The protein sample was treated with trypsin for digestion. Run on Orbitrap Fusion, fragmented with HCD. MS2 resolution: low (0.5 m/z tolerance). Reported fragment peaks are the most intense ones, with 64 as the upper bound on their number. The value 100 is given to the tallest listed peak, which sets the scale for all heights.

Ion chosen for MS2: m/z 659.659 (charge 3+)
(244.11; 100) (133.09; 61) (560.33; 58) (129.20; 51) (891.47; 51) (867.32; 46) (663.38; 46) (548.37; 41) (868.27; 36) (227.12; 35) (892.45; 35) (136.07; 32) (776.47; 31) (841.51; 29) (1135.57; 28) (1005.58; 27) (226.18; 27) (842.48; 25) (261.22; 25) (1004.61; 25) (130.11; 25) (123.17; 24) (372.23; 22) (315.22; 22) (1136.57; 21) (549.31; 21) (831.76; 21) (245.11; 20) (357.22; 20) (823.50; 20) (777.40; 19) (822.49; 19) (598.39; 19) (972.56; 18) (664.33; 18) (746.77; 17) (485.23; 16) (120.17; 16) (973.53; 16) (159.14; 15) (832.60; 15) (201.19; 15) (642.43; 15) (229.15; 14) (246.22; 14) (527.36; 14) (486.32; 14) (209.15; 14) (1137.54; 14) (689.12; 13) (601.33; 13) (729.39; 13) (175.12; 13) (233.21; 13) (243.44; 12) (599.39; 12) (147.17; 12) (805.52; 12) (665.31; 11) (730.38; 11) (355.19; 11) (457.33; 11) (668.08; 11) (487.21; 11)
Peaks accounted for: 129.20 -> y1-H2O, 147.17 -> y1, 226.18 -> b2-H2O, 227.12 -> b2-NH3, 244.11 -> b2, 261.22 -> y2, 315.22 -> b3, 355.19 -> b4-NH3, 372.23 -> b4, 457.33 -> a5, 485.23 -> b5, 548.37 -> y5, 663.38 -> y6, 664.33 -> y6+i, 689.12 -> y12²⁺, 746.77 -> y13²⁺, 776.47 -> y7, 777.40 -> y7+i, 823.50 -> b8-H2O, 831.76 -> y15²⁺, 841.51 -> b8, 867.32 -> y16²⁺, 891.47 -> y8, 892.45 -> y8+i, 972.56 -> b9, 1004.61 -> y9, 1135.57 -> y10, 1136.57 -> y10+i
Leading candidate: DQAGIDKIMIDLDGTENK via the M+1 peak (confidence 0.85)
Formula: C82H138N22O32S
Calculated monoisotopic mass: 1974.9568 Da
Explained intensity: 54%
Order not fixed by the main ion series: D1-Q2, K7-I8, G14-E16